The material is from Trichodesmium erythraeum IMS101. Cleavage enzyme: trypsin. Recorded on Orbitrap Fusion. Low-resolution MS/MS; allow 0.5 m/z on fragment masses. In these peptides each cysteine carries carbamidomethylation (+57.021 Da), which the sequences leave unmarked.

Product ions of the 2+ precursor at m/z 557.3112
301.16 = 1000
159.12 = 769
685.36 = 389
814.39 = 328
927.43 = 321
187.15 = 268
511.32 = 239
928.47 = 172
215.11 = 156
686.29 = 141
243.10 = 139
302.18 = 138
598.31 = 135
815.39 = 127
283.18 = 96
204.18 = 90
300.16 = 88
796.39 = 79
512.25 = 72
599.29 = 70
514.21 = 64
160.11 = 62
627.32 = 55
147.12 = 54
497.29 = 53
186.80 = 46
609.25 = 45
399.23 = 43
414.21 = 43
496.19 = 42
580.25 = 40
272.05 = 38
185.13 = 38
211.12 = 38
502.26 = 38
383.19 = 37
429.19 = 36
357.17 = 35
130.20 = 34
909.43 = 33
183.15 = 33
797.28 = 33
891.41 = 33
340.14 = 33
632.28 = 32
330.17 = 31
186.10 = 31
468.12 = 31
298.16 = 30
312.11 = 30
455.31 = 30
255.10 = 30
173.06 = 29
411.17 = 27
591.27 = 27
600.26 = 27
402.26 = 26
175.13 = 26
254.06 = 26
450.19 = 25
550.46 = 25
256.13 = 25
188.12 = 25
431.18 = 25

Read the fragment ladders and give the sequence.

Precursor (2+) at m/z 557.3112: neutral mass 1112.608 Da.

y series, C-terminal residue first, counted from water plus a proton (19.018):
y1 147.12: +128.10 = K/Q
y2 204.18: +57.06 = G
y3 301.16: +96.98 = P
y4 414.21: +113.05 = L/I
y5 511.32: +97.11 = P
y6 598.31: +86.99 = S
y7 685.36: +87.05 = S
y8 814.39: +129.03 = E
y9 927.43: +113.04 = L/I
The last y ion falls 186.19 short of MH+, which corresponds to a gap (could be W, or A + D, or E + G, or S + V, in either order)

b ladder from the N-terminus, baseline proton = 1.007:
b ion 187.15: +186.14 = a gap (could be W, or A + D, or E + G, or S + V, in either order)
b ion 300.16: +113.01 = L/I
b ion 429.19: +129.03 = E

Together the steps give <186.14>LESSPLPG(K/Q), with each open stretch written as its mass. Any L could be I.

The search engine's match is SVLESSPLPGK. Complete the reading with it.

SV accounts for the 186.14 gap (calc. 186.100).
Its calculated mass is 1112.608 Da, and the precursor gives 1112.608.

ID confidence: high, 99%
Explained peaks: y1 = 147.12, y2 = 204.18, y3 = 301.16, y4 = 414.21, y5 = 511.32, y6 = 598.31, y7 = 685.36, y8 = 814.39, y9 = 927.43, b2 = 187.15, b3 = 300.16, b4 = 429.19, y3-H2O = 283.18, y6-H2O = 580.25, y9-H2O = 909.43, b4-H2O = 411.17, a2 = 159.12, y5 isotope = 512.25, y6 isotope = 599.29, y7 isotope = 686.29, y8 isotope = 815.39, y9 isotope = 928.47